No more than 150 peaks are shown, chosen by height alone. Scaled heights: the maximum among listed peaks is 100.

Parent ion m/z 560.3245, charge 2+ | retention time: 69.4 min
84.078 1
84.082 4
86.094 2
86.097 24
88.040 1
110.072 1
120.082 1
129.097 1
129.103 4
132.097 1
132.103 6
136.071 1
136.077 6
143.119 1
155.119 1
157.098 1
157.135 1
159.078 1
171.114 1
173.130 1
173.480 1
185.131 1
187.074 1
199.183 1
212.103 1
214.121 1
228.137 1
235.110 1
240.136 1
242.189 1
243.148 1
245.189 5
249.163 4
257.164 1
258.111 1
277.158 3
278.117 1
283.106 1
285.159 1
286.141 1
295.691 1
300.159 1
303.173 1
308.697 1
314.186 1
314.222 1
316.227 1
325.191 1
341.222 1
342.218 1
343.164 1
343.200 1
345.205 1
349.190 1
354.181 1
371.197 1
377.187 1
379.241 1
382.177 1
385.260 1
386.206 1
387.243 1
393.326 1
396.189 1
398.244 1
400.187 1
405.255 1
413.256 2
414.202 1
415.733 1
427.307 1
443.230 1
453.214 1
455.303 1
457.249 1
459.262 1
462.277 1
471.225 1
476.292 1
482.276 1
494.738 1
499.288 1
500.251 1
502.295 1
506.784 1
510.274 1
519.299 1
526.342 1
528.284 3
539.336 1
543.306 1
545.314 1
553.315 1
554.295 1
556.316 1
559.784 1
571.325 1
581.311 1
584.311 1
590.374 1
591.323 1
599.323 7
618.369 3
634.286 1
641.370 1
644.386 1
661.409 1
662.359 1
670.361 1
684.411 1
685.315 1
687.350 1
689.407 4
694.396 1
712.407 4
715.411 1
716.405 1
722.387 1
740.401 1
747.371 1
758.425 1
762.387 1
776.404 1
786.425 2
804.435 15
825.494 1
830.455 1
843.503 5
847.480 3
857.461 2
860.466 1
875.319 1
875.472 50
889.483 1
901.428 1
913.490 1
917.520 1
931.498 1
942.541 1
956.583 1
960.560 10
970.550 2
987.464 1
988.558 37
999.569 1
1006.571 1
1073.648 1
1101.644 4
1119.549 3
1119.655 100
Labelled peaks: y1+ at 132.10, y2+ at 245.19, y3+ at 316.23, y5+ at 502.30, y8+ at 715.41, y9+ at 843.50, y10+ at 956.58, b2+ at 277.16, b3+ at 405.26, b4+ at 462.28, b5+ at 519.30, b6+ at 618.37, b7+ at 689.41, b7++ at 345.21, b8+ at 804.44, b9+ at 875.47, b10+ at 988.56, y9-H2O+ at 825.49, b3-H2O+ at 387.24, b8-H2O+ at 786.43, b9-H2O+ at 857.46, b10-H2O+ at 970.55, a2+ at 249.16, a6+ at 590.37, a7+ at 661.41, a9+ at 847.48, a10+ at 960.56, prec+ at 1119.66, GV-CO internal at 129.10, VA-CO internal at 143.12, GV internal at 157.10, AL-CO internal at 157.14, AD-CO internal at 159.08, VA internal at 171.11, AL internal at 185.13, AD internal at 187.07, GGV internal at 214.12, GVA internal at 228.14, LK internal at 242.19, KGG internal at 243.15, ADA internal at 258.11, GGVA internal at 285.16, VAD internal at 286.14, DAL internal at 300.16, KGGV internal at 342.22, GVAD internal at 343.16, ADAL internal at 371.20, imm K-NH3 at 84.08, imm L/I at 86.10, imm D at 88.04, imm Y at 136.08
Assignment: YLKGGVADALL
Probability: 99%
Alternatives: none close
Calculated mass: 1118.6336 Da
Mass error: +0.8 ppm
Cleavages seen: 10 of 10
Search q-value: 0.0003
Protein match: Cytochrome c oxidase subunit 7A2, mitochondrial (COX7A2, P14406)
Precursor neutral mass: 1118.634 Da
Order taken from the database: none

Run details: The specimen is from Homo sapiens. The sample: run type: fraction series; strain: SK-N-MC expressing HLA-A*02:01; material: cells; health: Ewing sarcoma; treatment: untreated; extract: HLA class I peptides (bb7.2 immunoprecipitation); fraction: 5. The samples were not digested with a protease. The experiment used Orbitrap Fusion as its mass spectrometer.